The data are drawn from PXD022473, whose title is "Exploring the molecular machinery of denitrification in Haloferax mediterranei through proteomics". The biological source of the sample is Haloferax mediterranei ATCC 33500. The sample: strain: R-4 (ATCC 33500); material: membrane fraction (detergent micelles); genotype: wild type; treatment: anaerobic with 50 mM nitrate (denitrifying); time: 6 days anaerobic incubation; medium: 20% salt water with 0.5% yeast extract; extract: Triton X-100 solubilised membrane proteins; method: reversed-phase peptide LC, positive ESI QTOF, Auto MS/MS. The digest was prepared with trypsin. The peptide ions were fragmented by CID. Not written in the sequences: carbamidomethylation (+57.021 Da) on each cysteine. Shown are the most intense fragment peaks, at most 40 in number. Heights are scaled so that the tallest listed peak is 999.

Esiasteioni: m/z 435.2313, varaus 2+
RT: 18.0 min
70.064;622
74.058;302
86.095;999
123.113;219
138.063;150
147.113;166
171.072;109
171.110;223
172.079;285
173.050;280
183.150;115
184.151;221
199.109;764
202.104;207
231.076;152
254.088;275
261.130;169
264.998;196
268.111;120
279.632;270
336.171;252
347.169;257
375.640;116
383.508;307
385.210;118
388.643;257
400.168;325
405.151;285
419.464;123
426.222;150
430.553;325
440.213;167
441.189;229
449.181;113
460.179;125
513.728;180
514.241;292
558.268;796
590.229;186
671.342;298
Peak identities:
  347.17 y3 +DGR
  558.27 y5 +PN
  279.63 y5²⁺
  671.34 y6 +L
  336.17 y6²⁺
  199.11 b2 +TP
  171.11 a2
  426.22 precursor-H2O²⁺
  440.21 internal LPND
  70.06 imm P
  86.10 imm L/I
Likeliest peptide: TPLPNDGR (confidence 80%)